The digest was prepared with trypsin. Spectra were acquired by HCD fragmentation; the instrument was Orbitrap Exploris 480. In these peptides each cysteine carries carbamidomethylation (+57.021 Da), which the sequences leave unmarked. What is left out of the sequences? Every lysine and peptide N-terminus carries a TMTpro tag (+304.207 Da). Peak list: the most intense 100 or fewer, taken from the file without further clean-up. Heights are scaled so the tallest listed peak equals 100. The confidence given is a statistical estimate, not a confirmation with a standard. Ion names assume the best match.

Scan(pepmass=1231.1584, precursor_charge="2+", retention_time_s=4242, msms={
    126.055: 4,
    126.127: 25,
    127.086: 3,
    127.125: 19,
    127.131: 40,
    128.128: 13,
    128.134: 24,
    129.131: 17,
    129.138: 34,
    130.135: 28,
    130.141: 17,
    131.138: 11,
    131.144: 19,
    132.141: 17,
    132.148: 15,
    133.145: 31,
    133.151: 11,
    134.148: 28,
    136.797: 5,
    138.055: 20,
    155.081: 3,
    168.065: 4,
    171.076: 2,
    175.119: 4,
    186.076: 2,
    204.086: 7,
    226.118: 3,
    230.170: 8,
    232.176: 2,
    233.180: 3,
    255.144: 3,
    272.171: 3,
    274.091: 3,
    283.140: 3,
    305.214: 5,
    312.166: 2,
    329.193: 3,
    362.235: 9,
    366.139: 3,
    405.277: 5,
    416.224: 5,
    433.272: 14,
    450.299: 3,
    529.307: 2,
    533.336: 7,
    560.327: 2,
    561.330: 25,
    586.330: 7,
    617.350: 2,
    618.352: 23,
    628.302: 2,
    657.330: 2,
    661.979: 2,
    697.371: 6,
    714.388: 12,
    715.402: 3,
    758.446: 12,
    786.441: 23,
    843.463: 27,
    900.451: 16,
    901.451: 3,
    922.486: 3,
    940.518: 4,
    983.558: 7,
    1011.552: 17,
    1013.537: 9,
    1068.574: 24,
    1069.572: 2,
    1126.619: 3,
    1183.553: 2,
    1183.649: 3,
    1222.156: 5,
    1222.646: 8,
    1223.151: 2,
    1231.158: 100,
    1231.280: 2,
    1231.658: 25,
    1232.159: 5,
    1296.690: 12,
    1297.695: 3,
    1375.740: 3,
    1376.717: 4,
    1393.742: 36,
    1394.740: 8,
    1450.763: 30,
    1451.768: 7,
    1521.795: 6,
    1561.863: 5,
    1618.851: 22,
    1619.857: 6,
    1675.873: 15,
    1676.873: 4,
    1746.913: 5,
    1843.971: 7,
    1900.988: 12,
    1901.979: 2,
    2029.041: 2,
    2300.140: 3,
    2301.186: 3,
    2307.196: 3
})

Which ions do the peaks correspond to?
y1: 175.12
y2: 272.17
y3: 329.19
y4: 416.22
y5: 529.31
y6: 586.33
y7: 714.39
y9: 900.45
y10: 1013.54
y11: 1126.62
y12: 1183.65
y13: 1296.69
y14: 1393.74
y14^2: 697.37
y15: 1450.76
y16: 1521.80
y17: 1618.85
y18: 1675.87
y19: 1746.91
y20: 1843.97
y20^2: 922.49
y21: 1900.99
y22: 2029.04
b1: 362.24
b2: 433.27
b3: 561.33
b4: 618.35
b5: 715.40
b6: 786.44
b7: 843.46
b8: 940.52
b9: 1011.55
b10: 1068.57
b15: 1561.86
y2-17: 255.14
y3-17: 312.17
y14-18: 1375.74
y14-17: 1376.72
a2: 405.28
a3: 533.34
a6: 758.45
a9: 983.56
parent-18^2: 1222.16
parent-17^2: 1222.65
parent^2: 1231.16
int GP-28: 127.09
int GP: 155.08
int P[+15.9949]G: 171.08
int GPA: 226.12
int QGP: 283.14
tag ion: 305.21
reporter: 126.13
reporter: 127.13
reporter: 127.13
reporter: 128.13
reporter: 128.13
reporter: 129.13
reporter: 129.14
reporter: 130.14
reporter: 130.14
reporter: 131.14
reporter: 131.14
reporter: 132.14
reporter: 132.15
reporter: 133.15
reporter: 133.15
reporter: 134.15
y9 isotope: 901.45
b10 isotope: 1069.57
parent-17^2 isotope: 1223.15
parent^2 isotope: 1231.66
parent^2 2nd isotope: 1232.16
y13 isotope: 1297.70
y14 isotope: 1394.74
y15 isotope: 1451.77
y17 isotope: 1619.86
y18 isotope: 1676.87
y21 isotope: 1901.98

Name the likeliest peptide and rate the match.
GAQGPAGPAGPP[+15.9949]GLIGEQGISGPR
Confidence in the match: highly likely
Runners-up: n/a

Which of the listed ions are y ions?
y1, y2, y3, y4, y5, y6, y7, y9, y10, y11, y12, y13, y14, y15, y16, y17, y18, y19, y20, y21 and y22.